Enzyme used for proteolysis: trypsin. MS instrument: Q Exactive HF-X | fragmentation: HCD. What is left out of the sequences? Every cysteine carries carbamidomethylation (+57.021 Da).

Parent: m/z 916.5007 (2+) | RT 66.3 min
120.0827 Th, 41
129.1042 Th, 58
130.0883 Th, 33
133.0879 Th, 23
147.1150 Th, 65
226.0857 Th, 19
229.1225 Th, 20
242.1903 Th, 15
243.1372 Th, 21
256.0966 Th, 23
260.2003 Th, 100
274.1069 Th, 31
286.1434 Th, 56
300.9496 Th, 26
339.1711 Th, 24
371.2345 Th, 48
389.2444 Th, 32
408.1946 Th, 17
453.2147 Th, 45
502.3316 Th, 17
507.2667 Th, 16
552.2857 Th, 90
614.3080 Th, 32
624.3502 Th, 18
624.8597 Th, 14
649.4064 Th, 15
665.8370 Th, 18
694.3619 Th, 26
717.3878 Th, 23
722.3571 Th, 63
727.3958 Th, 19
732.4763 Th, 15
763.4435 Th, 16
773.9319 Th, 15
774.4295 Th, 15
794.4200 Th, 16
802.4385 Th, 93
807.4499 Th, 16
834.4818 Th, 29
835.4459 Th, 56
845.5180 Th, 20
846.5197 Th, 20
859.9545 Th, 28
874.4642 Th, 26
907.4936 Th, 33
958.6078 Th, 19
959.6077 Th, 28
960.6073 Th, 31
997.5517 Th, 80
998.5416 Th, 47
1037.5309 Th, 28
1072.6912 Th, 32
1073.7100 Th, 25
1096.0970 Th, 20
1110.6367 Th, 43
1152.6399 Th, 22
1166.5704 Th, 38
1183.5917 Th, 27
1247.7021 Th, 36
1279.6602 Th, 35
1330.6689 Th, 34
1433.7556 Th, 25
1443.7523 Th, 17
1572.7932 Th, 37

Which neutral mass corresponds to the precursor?
Using (m/z − 1.00728) × 2, the mass is 1830.987 Da.

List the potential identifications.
{"IDGLGEHIYANFLELK": "firm, 99%"}

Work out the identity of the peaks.
120.08	F immonium
129.10	y1-18
130.09	y1-17
147.12	y1
229.12	b2
242.19	y2-18
243.14	int LE
260.20	y2
286.14	b3
371.23	y3-18
389.24	y3
502.33	y4
624.35	y10^2
649.41	y5
665.84	b12^2
694.36	a7
717.39	y12^2
722.36	b7
763.44	y6
773.93	y13^2
774.43	y13^2 isotope
802.44	y14^2
807.45	a8
834.48	y7
835.45	b8
859.95	y15^2
907.49	parent-18^2
997.55	y8
1110.64	y9
1166.57	b11-17
1183.59	b11
1247.70	y10
1330.67	b12
1433.76	y12
1443.75	b13
1572.79	b14

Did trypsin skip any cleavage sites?
Missed sites: 0.